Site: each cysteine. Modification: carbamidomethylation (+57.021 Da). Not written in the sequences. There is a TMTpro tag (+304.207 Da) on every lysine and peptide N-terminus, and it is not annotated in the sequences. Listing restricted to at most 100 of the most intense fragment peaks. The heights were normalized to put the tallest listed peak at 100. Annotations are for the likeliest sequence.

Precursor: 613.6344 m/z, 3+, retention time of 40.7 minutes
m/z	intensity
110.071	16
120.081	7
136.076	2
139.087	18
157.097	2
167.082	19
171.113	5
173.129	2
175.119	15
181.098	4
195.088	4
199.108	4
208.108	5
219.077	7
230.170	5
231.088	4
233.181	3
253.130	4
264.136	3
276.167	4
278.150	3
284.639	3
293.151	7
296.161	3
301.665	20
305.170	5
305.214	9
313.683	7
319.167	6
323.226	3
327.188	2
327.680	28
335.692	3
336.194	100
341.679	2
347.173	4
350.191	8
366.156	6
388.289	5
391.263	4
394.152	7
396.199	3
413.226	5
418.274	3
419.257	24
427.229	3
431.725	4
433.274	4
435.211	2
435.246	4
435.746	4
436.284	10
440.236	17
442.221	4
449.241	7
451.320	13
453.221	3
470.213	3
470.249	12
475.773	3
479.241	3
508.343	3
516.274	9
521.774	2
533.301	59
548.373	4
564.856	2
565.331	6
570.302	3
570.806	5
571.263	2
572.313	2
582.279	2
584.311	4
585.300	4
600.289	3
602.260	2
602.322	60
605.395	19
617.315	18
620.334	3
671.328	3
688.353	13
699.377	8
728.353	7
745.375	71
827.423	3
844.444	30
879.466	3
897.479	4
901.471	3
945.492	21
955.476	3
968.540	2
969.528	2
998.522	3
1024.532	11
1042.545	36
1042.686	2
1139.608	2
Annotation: 110.071 immonium H; 120.081 immonium F; 157.097 VG internal; 171.113 PT-CO internal; 175.119 y1; 181.098 PT-H2O internal; 195.088 GH internal; 199.108 PT internal; 276.167 y2; 278.150 PPT-H2O internal; 296.161 PPT internal; 305.214 cleaved tag; 391.263 a1; 396.199 y3-NH3; 413.226 y3; 419.257 b1; 453.221 y4-NH3; 470.249 y4; 516.274 b2-NH3; 521.774 y10^2+; 533.301 b2; 570.302 y11^2+; 600.289 y5-NH3; 602.322 b3-H3PO4; 617.315 y5; 671.328 y6-NH3; 688.353 y6; 699.377 b4-H3PO4; 728.353 y7-NH3; 745.375 y7; 827.423 y8-NH3; 844.444 y8; 897.479 b6-H3PO4; 945.492 y9; 1024.532 y10-H2O; 1042.545 y10
Proposed peptide: NNS[+79.9663]PPTVGAFGHTR
Estimated confidence: 99%
PTMs: phosphorylation on S3
Elemental formula: C70[13C]7H121N22[15N]2O26P
Monoisotopic mass: 1837.8797 Da
Precursor mass error: +0.9 ppm
Source protein: Ankyrin repeat and LEM domain-containing protein 2 (ANKLE2, Q86XL3)
Protein's organism: Homo sapiens

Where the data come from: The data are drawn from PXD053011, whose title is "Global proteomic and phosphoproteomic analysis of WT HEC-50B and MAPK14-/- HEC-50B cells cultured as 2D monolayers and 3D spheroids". Derived from Homo sapiens. Sample conditions: strain: HEC-50B; material: cells; time: 12 days culture; extract: phosphopeptides (Fe-NTA enrichment); mixed conditions: wild type and MAPK14 knockout, 2D monolayer and 3D spheroid; fraction: 3. The proteins were cleaved with trypsin. Instrument = Orbitrap Exploris 480; fragmentation = HCD.